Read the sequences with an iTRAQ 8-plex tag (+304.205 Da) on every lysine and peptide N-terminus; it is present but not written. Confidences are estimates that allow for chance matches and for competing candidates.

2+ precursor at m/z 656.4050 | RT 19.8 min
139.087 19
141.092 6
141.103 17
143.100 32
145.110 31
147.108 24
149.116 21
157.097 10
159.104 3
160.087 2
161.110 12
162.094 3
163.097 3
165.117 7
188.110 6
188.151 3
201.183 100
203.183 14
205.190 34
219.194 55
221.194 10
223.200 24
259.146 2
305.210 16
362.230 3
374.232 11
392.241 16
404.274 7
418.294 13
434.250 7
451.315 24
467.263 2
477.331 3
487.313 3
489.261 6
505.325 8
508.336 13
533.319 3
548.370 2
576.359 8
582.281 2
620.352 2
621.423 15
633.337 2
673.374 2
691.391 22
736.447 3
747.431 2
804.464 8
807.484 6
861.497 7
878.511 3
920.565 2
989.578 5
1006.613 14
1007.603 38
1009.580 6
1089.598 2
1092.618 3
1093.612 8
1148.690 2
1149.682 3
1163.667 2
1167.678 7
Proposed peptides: {"SLADIGK": "65%", "SIADIGK": "35%"}
I/L variants: identical fragment masses.
Peaks accounted for under the best match: 451.315 (y1), 508.336 (y2), 621.423 (y3), 736.447 (y4), 807.484 (y5), 920.565 (y6), 392.241 (b1), 505.325 (b2), 576.359 (b3), 691.391 (b4), 804.464 (b5), 861.497 (b6), 487.313 (b2-H2O), 673.374 (b4-H2O), 477.331 (a2), 548.370 (a3), 305.210 (tag ion)

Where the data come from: Source organism: Acanthochromis polyacanthus. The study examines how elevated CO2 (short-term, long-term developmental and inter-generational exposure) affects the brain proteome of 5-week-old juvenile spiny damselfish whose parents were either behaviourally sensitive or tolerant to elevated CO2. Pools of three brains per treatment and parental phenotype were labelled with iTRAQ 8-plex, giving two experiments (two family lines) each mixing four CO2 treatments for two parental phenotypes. The sample: material: whole brain; time: juvenile, 5 weeks old; extract: protein, tryptic peptides, SCX fractionated; mixed channels: control and elevated CO2 (short-term, long-term, inter-generational) for sensitive and tolerant parental phenotypes. Digested with trypsin. The mass spectrometer used for acquisition was Q Exactive HF.